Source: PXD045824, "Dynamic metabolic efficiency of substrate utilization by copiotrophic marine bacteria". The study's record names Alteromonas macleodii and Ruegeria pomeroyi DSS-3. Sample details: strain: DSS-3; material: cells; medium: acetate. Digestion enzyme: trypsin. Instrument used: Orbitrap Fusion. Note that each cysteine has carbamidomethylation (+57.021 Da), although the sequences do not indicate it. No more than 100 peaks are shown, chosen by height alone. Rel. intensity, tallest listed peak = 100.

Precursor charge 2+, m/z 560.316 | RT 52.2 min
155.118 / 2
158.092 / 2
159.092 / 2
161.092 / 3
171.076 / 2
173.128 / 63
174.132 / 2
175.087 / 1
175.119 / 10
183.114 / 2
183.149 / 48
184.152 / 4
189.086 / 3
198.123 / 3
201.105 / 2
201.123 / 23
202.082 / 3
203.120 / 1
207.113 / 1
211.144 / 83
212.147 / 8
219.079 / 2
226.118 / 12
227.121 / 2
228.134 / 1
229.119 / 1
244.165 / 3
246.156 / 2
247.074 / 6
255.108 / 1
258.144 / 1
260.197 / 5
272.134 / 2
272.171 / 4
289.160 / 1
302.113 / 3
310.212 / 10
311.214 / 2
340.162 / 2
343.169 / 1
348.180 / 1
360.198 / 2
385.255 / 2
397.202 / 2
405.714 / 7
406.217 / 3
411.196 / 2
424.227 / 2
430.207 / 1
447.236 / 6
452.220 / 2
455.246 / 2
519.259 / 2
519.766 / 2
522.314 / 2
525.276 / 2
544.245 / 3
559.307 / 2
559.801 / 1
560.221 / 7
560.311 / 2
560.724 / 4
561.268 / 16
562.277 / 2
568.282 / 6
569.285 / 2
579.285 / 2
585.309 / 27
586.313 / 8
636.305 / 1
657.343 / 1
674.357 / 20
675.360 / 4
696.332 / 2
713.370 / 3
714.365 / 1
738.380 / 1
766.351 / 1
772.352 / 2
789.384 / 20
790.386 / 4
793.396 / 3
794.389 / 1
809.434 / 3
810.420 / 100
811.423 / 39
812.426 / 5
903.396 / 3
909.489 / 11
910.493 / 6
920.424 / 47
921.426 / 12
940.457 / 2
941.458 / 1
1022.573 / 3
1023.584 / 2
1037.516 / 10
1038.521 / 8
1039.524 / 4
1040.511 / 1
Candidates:
  PLVPQPQNAR [0.99]
Calculated mass: 1118.6196 Da; Share of listed intensity explained: 55%; Observed mass: 1118.617 Da; Residues the ladder does not order: P6-Q7
Ions assigned: 158.092 y1-NH3, 175.119 y1, 183.149 a2, 184.152 a2 iso1, 198.123 PQ-CO internal, 211.144 b2, 212.147 b2 iso1, 226.118 PQ internal, 227.121 PQ internal iso1, 246.156 y2, 310.212 b3, 311.214 b3 iso1, 340.162 PQN internal, 343.169 y3-NH3, 360.198 y3, 397.202 y7-NH3^2, 405.714 y7^2, 406.217 y7^2 iso1, 411.196 PQNA internal, 455.246 y8^2, 568.282 y5-NH3, 569.285 y5-NH3 iso1, 585.309 y5, 586.313 y5 iso1, 636.305 PQPQNA internal, 713.370 y6, 793.396 y7-NH3, 810.420 y7, 811.423 y7 iso1, 812.426 y7 iso2, 909.489 y8, 910.493 y8 iso1, 1022.573 y9, 1023.584 y9 iso1